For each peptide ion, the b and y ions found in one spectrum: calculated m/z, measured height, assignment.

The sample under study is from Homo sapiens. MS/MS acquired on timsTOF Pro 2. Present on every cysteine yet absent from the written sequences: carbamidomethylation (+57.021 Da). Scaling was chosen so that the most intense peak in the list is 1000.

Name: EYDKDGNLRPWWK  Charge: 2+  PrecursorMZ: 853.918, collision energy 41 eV
	333.192,625 = y2
	408.140,188 = b3
	519.271,938 = y3
	536.235,578 = b4
	616.324,922 = y4
	651.262,828 = b5
	772.425,344 = y5
	885.509,188 = y6
	935.411,688 = b8
	999.552,766 = y7
	1056.574,1000 = y8
	1091.512,344 = b9
	1171.601,406 = y9
	1299.696,656 = y10
	1414.723,344 = y11

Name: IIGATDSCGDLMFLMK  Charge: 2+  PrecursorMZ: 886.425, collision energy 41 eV
	227.175,169 = b2
	278.153,174 = y2
	284.197,837 = b3
	355.234,145 = b4
	391.237,145 = y3
	456.282,122 = b5
	538.306,1000 = y4
	571.309,64 = b6
	658.341,70 = b7
	669.346,291 = y5
	782.430,267 = y6
	897.457,70 = y7
	954.479,267 = y8
	1103.504,58 = b11
	1114.509,453 = y9
	1201.541,273 = y10
	1234.544,128 = b12
	1316.568,134 = y11
	1381.613,70 = b13
	1417.616,256 = y12
	1488.653,122 = y13
	1545.675,256 = y14
	1658.759,157 = y15

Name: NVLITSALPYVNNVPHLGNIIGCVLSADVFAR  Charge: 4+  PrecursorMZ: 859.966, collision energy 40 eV
	327.203,518 = b3
	492.293,577 = y4
	678.357,271 = y6
	699.404,1000 = b7
	765.389,235 = y7
	812.488,118 = b8
	878.473,694 = y8
	1137.572,318 = y10
	1183.126,177 = y22²⁺

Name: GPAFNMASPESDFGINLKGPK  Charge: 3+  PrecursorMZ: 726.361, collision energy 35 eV
	226.119,563 = b3
	301.187,778 = y3
	373.187,198 = b4
	385.250,286 = y7²⁺
	413.761,603 = y8²⁺
	429.282,1000 = y4
	487.230,325 = b5
	487.295,357 = y9²⁺
	542.366,452 = y5
	588.325,182 = y11²⁺
	618.270,103 = b6
	652.846,206 = y12²⁺
	656.409,95 = y6
	689.308,540 = b7
	701.372,563 = y13²⁺
	744.888,397 = y14²⁺
	769.493,190 = y7
	776.340,468 = b8
	780.407,214 = y15²⁺
	826.515,611 = y8
	845.927,182 = y16²⁺
	902.949,365 = y17²⁺
	973.583,190 = y9
	976.483,222 = y18²⁺
	1002.435,167 = b10
	1012.001,460 = y19²⁺
	1175.642,87 = y11
	1304.684,79 = y12
	1401.737,103 = y13
	1488.769,79 = y14

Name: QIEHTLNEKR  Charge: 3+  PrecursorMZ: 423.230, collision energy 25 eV
	303.214,528 = y2
	330.195,417 = y5²⁺
	371.193,68 = b3
	432.257,380 = y3
	449.249,386 = y7²⁺
	513.770,239 = y8²⁺
	546.299,1000 = y4
	547.285,442 = b9²⁺
	659.383,337 = y5
	760.431,472 = y6
	897.490,344 = y7

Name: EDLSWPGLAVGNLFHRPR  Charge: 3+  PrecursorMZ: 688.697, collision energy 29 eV
	245.077,662 = b2
	358.161,234 = b3
	445.193,610 = b4
	548.312,65 = y9²⁺
	583.831,409 = y10²⁺
	631.272,221 = b5
	640.373,286 = y11²⁺
	668.883,357 = y12²⁺
	717.410,1000 = y13²⁺
	810.450,416 = y14²⁺
	853.966,331 = y15²⁺
	910.508,221 = y16²⁺